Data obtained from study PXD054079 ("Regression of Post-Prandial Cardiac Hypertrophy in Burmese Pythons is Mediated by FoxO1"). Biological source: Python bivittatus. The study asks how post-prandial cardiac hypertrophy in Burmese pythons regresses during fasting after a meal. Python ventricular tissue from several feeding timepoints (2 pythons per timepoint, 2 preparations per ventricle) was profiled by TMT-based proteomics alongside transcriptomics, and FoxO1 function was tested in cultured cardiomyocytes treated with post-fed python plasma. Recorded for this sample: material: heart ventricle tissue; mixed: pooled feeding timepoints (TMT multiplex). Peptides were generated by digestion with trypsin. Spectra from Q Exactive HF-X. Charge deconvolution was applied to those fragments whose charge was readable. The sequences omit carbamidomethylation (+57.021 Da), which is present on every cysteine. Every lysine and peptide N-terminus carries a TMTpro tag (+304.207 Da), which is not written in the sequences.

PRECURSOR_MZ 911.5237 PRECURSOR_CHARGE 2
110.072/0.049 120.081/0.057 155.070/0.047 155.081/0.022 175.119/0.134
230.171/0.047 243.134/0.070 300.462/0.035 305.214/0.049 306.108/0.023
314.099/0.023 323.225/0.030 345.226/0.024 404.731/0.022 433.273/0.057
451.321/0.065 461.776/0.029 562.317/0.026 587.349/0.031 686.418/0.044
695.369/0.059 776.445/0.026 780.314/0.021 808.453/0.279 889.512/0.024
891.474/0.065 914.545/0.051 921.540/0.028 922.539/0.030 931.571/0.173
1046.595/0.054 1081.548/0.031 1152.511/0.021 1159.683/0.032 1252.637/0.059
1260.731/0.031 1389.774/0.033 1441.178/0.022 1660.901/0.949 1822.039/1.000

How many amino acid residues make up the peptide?
The peptide is 13 residues long.

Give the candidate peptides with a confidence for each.
QETIDW(+3.99)LLGLAVR [good]

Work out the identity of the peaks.
y1 175.119, intact tag 305.214, y3 345.226, b1 433.273, b2 562.317, b4 776.445, b5 891.474, y8-NH3 914.545, y8 931.571, y9 1046.595, b6 1081.548, y10 1159.683, y11 1260.731, y12 1389.774, parent 1822.039